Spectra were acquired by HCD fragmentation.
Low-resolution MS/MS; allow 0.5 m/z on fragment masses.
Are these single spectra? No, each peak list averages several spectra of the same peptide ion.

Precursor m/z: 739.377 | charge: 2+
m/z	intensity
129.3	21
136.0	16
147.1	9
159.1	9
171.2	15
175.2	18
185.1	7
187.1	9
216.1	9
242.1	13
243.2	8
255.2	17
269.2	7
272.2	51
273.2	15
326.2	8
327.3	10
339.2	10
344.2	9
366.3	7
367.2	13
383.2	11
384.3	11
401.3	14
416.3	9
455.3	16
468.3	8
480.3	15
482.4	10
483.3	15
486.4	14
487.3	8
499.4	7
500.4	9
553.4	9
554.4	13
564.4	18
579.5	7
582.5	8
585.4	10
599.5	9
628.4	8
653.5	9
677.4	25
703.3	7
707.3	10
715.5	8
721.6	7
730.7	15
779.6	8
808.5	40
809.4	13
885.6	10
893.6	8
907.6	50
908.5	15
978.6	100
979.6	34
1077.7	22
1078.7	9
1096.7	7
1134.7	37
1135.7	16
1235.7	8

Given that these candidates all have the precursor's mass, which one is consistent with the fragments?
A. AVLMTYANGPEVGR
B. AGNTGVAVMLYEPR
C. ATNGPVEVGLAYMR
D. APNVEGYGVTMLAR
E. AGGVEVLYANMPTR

Answer: B
Counting the matched b and y ions gives 2 for A, 15 for B, 5 for C, 3 for D and 3 for E.

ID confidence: almost certain, 99%
Peak identities: {"129.3": "b2", "175.2": "y1", "255.2": "y2-17", "272.2": "y2", "326.2": "b4-18", "327.3": "b4-17", "344.2": "b4", "383.2": "b5-18 or y3-18", "401.3": "y3 or b5", "482.4": "b6-18", "483.3": "b6-17", "500.4": "b6", "553.4": "b7-18", "554.4": "b7-17", "564.4": "y4", "677.4": "y5", "730.7": "precursor-18^2", "808.5": "y6", "809.4": "y6 isotope", "907.6": "y7", "908.5": "y7 isotope", "978.6": "y8", "979.6": "y8 isotope", "1077.7": "y9", "1078.7": "y9 isotope", "1134.7": "y10", "1135.7": "y10 isotope", "1235.7": "y11"}